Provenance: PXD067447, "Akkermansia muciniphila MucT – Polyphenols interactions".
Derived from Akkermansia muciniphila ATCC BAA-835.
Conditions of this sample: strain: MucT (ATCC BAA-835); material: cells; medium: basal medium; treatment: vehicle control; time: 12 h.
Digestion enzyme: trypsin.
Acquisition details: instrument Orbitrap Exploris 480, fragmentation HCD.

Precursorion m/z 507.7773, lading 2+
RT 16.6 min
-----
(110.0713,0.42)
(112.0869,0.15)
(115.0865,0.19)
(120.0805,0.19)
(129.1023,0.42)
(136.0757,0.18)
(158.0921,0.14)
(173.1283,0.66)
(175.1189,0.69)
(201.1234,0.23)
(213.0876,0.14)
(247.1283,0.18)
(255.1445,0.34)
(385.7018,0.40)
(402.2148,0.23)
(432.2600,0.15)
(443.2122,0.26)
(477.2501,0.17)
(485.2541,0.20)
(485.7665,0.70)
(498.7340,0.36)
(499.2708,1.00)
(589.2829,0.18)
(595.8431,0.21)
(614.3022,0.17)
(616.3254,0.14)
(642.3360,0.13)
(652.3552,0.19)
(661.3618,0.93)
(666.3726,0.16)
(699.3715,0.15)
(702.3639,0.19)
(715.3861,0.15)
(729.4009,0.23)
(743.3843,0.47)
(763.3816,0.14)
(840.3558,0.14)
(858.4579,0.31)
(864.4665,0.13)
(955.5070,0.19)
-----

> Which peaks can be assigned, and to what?
- y1 +R, 175.12
- y5, 616.33
- y6 +L, 729.40
- y7 +E, 858.46
- b5, 642.34
- b6 +T, 743.38
- y1-NH3, 158.09
- y2-NH3, 255.14
- a6, 715.39
- p-NH3^2, 499.27
- immonium R-NH3, 112.09

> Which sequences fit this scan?
RELGWTPR
Reliability: very high, 99%

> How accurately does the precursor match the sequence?
The m/z should be 507.7776 in theory, so the error is -0.6 ppm.

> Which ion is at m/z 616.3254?
The ion at m/z 616.3254 is y5, corresponding to the last 5 residues (GWTPR), charge 1+.

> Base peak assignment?
It is p-NH3^2 at m/z 499.2708: the whole peptide after loss of ammonia.